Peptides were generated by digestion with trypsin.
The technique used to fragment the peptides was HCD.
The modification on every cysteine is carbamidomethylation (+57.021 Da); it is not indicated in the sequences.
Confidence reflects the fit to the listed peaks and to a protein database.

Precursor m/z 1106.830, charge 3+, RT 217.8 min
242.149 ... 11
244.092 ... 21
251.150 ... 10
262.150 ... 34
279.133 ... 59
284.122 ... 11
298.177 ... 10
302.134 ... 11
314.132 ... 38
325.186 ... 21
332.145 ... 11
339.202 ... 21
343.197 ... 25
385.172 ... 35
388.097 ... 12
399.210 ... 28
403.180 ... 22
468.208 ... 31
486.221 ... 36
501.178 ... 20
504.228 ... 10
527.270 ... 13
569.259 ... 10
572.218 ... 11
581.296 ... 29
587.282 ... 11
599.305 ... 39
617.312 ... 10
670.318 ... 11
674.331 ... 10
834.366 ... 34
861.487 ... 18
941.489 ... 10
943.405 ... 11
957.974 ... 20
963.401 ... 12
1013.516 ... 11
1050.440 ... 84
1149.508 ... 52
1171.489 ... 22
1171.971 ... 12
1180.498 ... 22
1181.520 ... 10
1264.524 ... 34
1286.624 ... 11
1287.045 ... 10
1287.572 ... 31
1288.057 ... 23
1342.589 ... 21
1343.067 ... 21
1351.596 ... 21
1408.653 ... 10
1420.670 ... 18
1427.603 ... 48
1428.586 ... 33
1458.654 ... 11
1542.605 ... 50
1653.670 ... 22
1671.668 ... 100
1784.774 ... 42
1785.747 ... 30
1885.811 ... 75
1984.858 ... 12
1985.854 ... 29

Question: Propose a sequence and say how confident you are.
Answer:
#1 TTEATLQTIQ(deam)DMVTIEDYDVSECFQHSR, 0.98

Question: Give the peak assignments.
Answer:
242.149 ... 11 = internal LQ
244.092 ... 21 = none
251.150 ... 10 = none
262.150 ... 34 = y2
279.133 ... 59 = none
284.122 ... 11 = internal TEA-18
298.177 ... 10 = none
302.134 ... 11 = internal TEA
314.132 ... 38 = b3-18
325.186 ... 21 = internal TLQ-18
332.145 ... 11 = b3
339.202 ... 21 = none
343.197 ... 25 = internal TLQ
385.172 ... 35 = b4-18
388.097 ... 12 = none
399.210 ... 28 = y3
403.180 ... 22 = b4
468.208 ... 31 = none
486.221 ... 36 = b5-18
501.178 ... 20 = none
504.228 ... 10 = b5
527.270 ... 13 = y4
569.259 ... 10 = none
572.218 ... 11 = none
581.296 ... 29 = none
587.282 ... 11 = none
599.305 ... 39 = b6-18
617.312 ... 10 = b6
670.318 ... 11 = none
674.331 ... 10 = y5
834.366 ... 34 = y6
861.487 ... 18 = none
941.489 ... 10 = b9-18
943.405 ... 11 = y15(2+)
957.974 ... 20 = none
963.401 ... 12 = y7
1013.516 ... 11 = none
1050.440 ... 84 = y8
1149.508 ... 52 = y9
1171.489 ... 22 = y19-18(2+)
1171.971 ... 12 = y19-17(2+)
1180.498 ... 22 = y19(2+)
1181.520 ... 10 = none
1264.524 ... 34 = y10
1286.624 ... 11 = none
1287.045 ... 10 = none
1287.572 ... 31 = y21(2+)
1288.057 ... 23 = none
1342.589 ... 21 = y22-18(2+)
1343.067 ... 21 = y22-17(2+)
1351.596 ... 21 = y22(2+)
1408.653 ... 10 = none
1420.670 ... 18 = none
1427.603 ... 48 = y11
1428.586 ... 33 = none
1458.654 ... 11 = y24(2+)
1542.605 ... 50 = y12
1653.670 ... 22 = y13-18
1671.668 ... 100 = y13
1784.774 ... 42 = y14
1785.747 ... 30 = none
1885.811 ... 75 = y15
1984.858 ... 12 = y16
1985.854 ... 29 = none

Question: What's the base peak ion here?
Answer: m/z 1671.668 is assigned as y13, that is, the last 13 residues (EDYDVSECFQHSR), charge 1+.